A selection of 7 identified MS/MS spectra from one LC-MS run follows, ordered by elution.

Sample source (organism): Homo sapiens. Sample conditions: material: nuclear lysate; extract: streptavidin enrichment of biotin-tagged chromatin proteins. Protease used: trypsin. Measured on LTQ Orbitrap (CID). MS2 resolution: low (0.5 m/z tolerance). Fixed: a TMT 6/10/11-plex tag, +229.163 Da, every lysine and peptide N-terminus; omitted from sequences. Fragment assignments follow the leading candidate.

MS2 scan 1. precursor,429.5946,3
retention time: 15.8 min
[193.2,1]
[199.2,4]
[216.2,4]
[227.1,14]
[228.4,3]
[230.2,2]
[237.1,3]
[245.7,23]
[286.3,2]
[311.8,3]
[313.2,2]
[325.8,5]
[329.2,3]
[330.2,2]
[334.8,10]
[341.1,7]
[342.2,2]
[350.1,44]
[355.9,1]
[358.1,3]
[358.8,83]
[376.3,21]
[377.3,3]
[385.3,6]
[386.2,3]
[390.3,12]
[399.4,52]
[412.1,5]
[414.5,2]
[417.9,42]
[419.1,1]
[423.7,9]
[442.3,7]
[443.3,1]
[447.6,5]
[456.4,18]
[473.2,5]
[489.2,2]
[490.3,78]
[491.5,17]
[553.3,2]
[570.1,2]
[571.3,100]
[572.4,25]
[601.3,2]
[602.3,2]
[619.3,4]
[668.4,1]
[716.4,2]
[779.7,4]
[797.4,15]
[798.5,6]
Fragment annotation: 376.3 (y1 +K) | 490.3 (y2 +N) | 245.7 (y2^2+) | 619.3 (y3 +E) | 716.4 (y4 +P) | 358.8 (y4^2+) | 329.2 (b1 +V) | 442.3 (b2 +L) | 571.3 (b3 +E) | 668.4 (b4 +P) | 334.8 (b4^2+) | 797.4 (b5 +E) | 399.4 (b5^2+) | 456.4 (b6^2+ +N) | 473.2 (y2-NH3) | 553.3 (b3-H2O) | 325.8 (b4-H2O^2+) | 390.3 (b5-H2O^2+) | 377.3 (y1 isotope) | 443.3 (b2 isotope) | 491.5 (y2 isotope) | 572.4 (b3 isotope) | 798.5 (b5 isotope)
What it could be:
1. VLEPENK (prob. 99%)

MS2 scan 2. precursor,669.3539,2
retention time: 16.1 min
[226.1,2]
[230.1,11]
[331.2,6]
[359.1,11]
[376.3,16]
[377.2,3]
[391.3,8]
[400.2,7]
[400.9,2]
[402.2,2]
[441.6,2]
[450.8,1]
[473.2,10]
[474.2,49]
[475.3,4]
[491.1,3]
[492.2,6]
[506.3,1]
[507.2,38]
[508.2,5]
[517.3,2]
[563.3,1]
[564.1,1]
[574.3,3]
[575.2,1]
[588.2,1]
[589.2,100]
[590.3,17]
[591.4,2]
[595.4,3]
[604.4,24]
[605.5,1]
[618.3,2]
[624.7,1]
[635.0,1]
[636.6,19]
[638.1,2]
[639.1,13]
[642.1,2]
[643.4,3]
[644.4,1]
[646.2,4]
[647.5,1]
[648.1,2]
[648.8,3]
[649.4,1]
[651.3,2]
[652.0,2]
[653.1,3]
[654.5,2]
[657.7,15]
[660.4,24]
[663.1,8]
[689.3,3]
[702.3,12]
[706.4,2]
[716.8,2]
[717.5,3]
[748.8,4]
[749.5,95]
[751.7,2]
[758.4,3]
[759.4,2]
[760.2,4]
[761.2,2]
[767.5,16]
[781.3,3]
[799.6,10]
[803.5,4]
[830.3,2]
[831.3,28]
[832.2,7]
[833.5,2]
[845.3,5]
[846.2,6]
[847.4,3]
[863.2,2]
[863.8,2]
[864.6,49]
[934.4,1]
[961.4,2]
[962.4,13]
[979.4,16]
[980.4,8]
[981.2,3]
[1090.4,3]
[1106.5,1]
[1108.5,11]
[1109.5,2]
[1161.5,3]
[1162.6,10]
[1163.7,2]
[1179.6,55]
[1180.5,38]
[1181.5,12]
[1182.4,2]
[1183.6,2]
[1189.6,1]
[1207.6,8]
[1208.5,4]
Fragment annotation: 376.3 (y1 +K) | 507.2 (y2 +M) | 749.5 (y4 +IE) | 864.6 (y5 +D) | 979.4 (y6 +D) | 359.1 (b1 +E) | 474.2 (b2 +D) | 589.2 (b3 +D) | 702.3 (b4 +I) | 831.3 (b5 +E) | 962.4 (b6 +M) | 618.3 (y3-H2O) | 961.4 (y6-H2O) | 331.2 (a1) | 660.4 (prec-H2O^2+) | 377.2 (y1 isotope) | 475.3 (b2 isotope) | 508.2 (y2 isotope) | 590.3 (b3 isotope) | 832.2 (b5 isotope) | 980.4 (y6 isotope)
What it could be:
1. EDDIEMK (prob. 99%)

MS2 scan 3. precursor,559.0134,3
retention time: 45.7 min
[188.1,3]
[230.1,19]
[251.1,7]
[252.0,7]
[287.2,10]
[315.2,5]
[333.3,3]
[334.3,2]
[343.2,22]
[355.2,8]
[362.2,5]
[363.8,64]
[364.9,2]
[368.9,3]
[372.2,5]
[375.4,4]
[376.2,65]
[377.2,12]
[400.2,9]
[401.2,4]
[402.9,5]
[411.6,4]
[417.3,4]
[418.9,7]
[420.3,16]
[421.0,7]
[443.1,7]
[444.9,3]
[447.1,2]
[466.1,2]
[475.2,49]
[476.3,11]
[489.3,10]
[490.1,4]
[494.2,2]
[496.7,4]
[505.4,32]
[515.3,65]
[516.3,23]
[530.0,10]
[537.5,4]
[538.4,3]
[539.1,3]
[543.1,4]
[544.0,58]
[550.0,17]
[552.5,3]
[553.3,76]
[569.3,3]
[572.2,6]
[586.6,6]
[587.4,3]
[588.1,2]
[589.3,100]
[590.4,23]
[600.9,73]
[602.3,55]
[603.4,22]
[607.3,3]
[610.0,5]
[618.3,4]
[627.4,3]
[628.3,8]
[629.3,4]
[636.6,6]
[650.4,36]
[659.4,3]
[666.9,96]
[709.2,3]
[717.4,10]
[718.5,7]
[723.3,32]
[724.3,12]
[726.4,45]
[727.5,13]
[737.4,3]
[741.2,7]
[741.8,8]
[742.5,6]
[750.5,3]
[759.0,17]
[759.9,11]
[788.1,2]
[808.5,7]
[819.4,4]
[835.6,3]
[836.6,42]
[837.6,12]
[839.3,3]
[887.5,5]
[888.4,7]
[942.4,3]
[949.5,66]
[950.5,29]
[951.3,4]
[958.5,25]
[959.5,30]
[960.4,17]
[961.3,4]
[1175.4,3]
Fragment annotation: 376.2 (y1 +K) | 475.2 (y2 +V) | 589.3 (y3 +N) | 726.4 (y4 +H) | 363.8 (y4^2+) | 420.3 (y5^2+ +L) | 505.4 (y7^2+ +GI) | 618.3 (y9^2+ +PE) | 666.9 (y10^2+ +P) | 343.2 (b1 +L) | 723.3 (b5) | 949.5 (b7 +IL) | 544.0 (b8^2+ +H) | 600.9 (b9^2+ +N) | 650.4 (b10^2+ +V) | 315.2 (a1) | 553.3 (prec-H2O^3+) | 377.2 (y1 isotope) | 476.3 (y2 isotope) | 590.4 (y3 isotope) | 724.3 (b5 isotope) | 727.5 (y4 isotope) | 950.5 (b7 isotope)
What it could be:
1. LPPEGILHNVK (prob. 99%)

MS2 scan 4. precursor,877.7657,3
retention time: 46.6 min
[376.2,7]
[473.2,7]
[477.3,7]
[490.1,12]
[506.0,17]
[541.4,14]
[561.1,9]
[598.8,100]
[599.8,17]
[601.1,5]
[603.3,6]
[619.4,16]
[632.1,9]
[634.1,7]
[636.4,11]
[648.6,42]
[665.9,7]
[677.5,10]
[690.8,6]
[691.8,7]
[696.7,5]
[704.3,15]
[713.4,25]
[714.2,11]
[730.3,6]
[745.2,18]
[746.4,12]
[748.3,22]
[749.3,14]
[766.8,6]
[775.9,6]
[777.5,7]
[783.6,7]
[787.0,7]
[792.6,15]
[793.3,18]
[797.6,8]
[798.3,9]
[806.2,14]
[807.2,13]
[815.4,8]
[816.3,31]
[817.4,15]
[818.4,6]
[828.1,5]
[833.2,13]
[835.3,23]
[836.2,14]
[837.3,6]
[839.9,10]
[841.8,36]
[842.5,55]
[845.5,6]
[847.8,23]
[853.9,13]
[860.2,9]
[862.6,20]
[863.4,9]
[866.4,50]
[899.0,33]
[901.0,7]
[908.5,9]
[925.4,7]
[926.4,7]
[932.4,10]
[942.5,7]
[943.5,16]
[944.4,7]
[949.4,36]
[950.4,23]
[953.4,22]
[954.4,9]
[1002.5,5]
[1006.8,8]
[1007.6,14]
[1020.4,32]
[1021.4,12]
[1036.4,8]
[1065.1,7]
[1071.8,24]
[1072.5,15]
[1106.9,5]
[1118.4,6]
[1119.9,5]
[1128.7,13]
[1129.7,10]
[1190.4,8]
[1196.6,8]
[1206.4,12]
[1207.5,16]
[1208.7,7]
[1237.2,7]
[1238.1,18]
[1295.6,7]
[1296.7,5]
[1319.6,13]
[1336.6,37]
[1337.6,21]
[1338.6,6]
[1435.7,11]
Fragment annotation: 376.2 (y1 +K) | 490.1 (y2 +N) | 619.4 (y3 +E) | 748.3 (y4 +E) | 835.3 (y5 +S) | 949.4 (y6 +N) | 1020.4 (y7 +A) | 1336.6 (y9 +NW(+15.99)) | 1435.7 (y10 +V) | 775.9 (y11^2+ +D) | 839.9 (y13^2+ +GA) | 908.5 (y14^2+ +H) | 561.1 (b3 +MAE) | 632.1 (b4 +A) | 745.2 (b5 +L) | 816.3 (b6 +A) | 953.4 (b7 +H) | 477.3 (b7^2+) | 506.0 (b8^2+ +G) | 541.4 (b9^2+ +A) | 1196.6 (b10 +D) | 598.8 (b10^2+) | 1295.6 (b11 +V) | 648.6 (b11^2+) | 806.2 (b13^2+ +NW(+15.99)) | 841.8 (b14^2+ +A) | 899.0 (b15^2+ +N) | 942.5 (b16^2+ +S) | 1006.8 (b17^2+ +E) | 1071.8 (b18^2+ +E) | 1128.7 (b19^2+ +N) | 473.2 (y2-NH3) | 730.3 (y4-H2O) | 932.4 (y6-NH3) | 1002.5 (y7-H2O) | 1319.6 (y9-NH3) | 797.6 (b13-H2O^2+) | 749.3 (y4 isotope) | 817.4 (b6 isotope) | 836.2 (y5 isotope) | 950.4 (y6 isotope) | 954.4 (b7 isotope) | 1021.4 (y7 isotope) | 1296.7 (b11 isotope) | 1337.6 (y9 isotope)
What it could be:
1. MAEALAHGADVNW(+15.99)ANSEENK (prob. 99%)

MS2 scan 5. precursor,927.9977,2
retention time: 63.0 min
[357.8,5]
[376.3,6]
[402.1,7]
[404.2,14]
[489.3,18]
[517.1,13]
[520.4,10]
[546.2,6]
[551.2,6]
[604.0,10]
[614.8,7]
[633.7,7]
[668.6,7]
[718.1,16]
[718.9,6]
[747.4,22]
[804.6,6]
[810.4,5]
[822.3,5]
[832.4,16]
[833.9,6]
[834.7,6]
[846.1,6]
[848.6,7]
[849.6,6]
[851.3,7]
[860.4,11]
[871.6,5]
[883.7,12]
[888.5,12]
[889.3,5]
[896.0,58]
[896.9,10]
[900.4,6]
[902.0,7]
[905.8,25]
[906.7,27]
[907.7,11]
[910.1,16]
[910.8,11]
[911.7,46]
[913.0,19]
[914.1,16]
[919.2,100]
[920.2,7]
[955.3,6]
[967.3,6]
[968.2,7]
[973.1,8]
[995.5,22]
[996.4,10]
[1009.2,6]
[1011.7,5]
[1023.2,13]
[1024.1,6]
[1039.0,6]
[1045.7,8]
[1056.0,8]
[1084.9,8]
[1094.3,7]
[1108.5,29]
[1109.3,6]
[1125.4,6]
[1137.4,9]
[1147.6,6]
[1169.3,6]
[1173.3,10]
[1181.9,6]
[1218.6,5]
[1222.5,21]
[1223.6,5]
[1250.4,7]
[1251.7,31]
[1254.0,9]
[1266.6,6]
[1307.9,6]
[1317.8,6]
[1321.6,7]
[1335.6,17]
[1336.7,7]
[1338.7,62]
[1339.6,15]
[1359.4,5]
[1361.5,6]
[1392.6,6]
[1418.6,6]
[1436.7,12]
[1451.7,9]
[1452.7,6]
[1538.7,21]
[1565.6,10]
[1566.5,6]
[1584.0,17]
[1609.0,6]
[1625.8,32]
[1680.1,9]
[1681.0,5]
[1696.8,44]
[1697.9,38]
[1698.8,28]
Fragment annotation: 520.4 (y4) | 747.4 (y6 +NL) | 860.4 (y7 +L) | 1137.4 (y9 +NY) | 1251.7 (y10 +N) | 1338.7 (y11 +S) | 1451.7 (y12 +I) | 1538.7 (y13 +S) | 404.2 (b2 +SS) | 517.1 (b3 +I) | 832.4 (b6 +SNN) | 995.5 (b7 +Y) | 1108.5 (b8 +L) | 1222.5 (b9 +N) | 1335.6 (b10 +L) | 1436.7 (b11 +T) | 1584.0 (b12 +F) | 1321.6 (y11-NH3) | 1418.6 (b11-H2O) | 376.3 (a2) | 489.3 (a3) | 919.2 (prec-H2O^2+) | 996.4 (b7 isotope) | 1223.6 (b9 isotope) | 1336.7 (b10 isotope) | 1339.6 (y11 isotope) | 1452.7 (y12 isotope)
What it could be:
1. SSISNNYLNLTFPR (prob. 99%)

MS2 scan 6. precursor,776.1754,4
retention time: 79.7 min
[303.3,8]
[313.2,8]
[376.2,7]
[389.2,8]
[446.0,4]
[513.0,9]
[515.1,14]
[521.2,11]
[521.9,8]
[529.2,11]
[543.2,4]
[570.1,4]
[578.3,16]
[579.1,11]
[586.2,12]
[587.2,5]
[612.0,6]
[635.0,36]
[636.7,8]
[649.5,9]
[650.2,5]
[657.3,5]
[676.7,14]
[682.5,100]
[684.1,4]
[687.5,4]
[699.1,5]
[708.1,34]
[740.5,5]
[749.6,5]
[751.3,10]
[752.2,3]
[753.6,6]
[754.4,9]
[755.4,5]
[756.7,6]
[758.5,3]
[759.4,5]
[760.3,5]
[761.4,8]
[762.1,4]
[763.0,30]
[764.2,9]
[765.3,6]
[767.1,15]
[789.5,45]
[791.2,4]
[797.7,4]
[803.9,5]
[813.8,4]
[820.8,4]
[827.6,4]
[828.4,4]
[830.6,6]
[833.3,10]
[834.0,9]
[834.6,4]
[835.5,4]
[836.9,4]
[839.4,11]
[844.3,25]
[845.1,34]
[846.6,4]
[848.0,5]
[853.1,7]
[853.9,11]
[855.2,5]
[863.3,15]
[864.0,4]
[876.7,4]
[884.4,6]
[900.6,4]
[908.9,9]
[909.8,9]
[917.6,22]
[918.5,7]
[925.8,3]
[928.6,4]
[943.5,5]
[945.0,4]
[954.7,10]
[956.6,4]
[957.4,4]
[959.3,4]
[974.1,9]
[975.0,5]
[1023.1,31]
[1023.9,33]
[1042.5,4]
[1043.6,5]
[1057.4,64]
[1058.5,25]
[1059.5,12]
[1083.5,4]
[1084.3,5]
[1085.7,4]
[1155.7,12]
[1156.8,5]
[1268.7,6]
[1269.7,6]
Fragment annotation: 515.1 (y4) | 586.2 (y5 +A) | 657.3 (y6 +A) | 1057.4 (y10) | 529.2 (y10^2+) | 708.1 (y11^2+ +K) | 789.5 (y12^2+ +Y) | 853.9 (y13^2+ +Q) | 917.6 (y14^2+ +Q) | 974.1 (y15^2+ +I) | 884.4 (b6) | 1042.5 (b8 +TG) | 1155.7 (b9 +L) | 578.3 (b9^2+) | 1268.7 (b10 +I) | 635.0 (b10^2+) | 763.0 (b12^2+ +QQ) | 1023.1 (b14^2+ +YK) | 844.3 (b13^2+ or y13-H2O^2+) | 908.9 (y14-NH3^2+ or y14-H2O^2+) | 587.2 (y5 isotope) | 1058.5 (y10 isotope) | 1156.8 (b9 isotope) | 1269.7 (b10 isotope)
What it could be:
1. LLEELGTGLIQQYKPDSTAAPDQR (prob. 99%)

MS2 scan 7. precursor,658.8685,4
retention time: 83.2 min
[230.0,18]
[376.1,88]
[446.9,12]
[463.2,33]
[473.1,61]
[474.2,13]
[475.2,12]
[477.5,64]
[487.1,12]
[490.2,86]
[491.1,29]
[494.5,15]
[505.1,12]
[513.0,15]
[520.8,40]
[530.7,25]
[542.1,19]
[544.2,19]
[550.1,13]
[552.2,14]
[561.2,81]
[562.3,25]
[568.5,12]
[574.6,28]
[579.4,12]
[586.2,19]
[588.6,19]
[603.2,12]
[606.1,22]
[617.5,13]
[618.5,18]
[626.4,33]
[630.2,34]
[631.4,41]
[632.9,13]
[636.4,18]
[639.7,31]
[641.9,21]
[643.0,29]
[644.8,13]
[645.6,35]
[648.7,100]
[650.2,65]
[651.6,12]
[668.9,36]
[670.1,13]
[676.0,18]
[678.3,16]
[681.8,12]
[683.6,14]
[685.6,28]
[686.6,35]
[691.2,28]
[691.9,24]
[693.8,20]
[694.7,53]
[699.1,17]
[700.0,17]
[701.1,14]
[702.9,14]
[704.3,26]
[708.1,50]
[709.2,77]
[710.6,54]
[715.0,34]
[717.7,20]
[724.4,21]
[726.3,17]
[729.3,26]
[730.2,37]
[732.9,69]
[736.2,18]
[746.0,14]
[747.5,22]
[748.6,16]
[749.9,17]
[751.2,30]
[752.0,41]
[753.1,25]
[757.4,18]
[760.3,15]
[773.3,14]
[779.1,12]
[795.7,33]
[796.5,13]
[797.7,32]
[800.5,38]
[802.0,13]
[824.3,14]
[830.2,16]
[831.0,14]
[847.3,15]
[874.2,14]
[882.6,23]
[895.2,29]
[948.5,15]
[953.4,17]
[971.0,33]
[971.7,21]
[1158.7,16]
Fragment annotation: 376.1 (y1 +K) | 490.2 (y2 +N) | 561.2 (y3 +A) | 668.9 (y10^2+) | 732.9 (y11^2+ +Q) | 953.4 (b7) | 648.7 (b10^2+ +SQQ) | 544.2 (y3-NH3) | 639.7 (b10-H2O^2+) | 971.0 (b16-H2O^2+) | 491.1 (y2 isotope) | 562.3 (y3 isotope)
What it could be:
1. IVLLVDASQQTDFPSDIANK (prob. 99%)